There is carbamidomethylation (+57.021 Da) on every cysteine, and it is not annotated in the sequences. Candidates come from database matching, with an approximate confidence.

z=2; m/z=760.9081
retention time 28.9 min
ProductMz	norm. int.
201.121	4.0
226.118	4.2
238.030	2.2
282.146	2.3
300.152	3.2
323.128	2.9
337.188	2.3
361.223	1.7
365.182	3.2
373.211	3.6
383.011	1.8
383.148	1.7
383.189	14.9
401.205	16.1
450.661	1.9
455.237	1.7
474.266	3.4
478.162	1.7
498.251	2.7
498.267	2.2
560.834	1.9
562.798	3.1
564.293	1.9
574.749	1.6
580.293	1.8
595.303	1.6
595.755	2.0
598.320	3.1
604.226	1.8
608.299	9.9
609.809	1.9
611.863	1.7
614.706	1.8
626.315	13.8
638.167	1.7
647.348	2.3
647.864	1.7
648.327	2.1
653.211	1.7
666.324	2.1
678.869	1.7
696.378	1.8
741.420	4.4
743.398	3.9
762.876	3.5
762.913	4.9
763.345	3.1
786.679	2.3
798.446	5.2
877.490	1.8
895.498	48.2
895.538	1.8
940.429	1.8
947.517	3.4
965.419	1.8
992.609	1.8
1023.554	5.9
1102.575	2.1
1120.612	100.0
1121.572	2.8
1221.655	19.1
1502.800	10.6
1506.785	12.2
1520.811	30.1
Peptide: EVATPQPGPGEALVR
How sure: firm, 99%
Modified residues: none; Elemental formula: C66H109N19O22; Calculated mass: 1519.7995 Da; Precursor error: +1.4 ppm; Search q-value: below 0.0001; Protein match: Quinone oxidoreductase (CCNA_00809, A0A0H3C6C3); Organism: Caulobacter vibrioides; Measured neutral mass: 1519.802 Da; Residues the ladder does not order: V2-A3, P9-R15
Annotation: 201.121 is a2 | 226.118 is int. PQ | 282.146 is b3-H2O | 300.152 is b3 | 383.189 is b4-H2O | 401.205 is b4 | 498.251 is b5 | 598.320 is a6 | 608.299 is b6-H2O | 626.315 is b6 | 696.378 is y14++ | 741.420 is y7 | 798.446 is y8 | 877.490 is y9-H2O | 895.498 is y9 | 1023.554 is y10 | 1120.612 is y11 | 1221.655 is y12 | 1520.811 is p

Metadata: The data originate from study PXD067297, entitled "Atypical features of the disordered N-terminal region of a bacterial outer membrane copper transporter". Sample organism: Caulobacter vibrioides NA1000. The peptides result from digestion with trypsin. These spectra were measured on timsTOF Pro.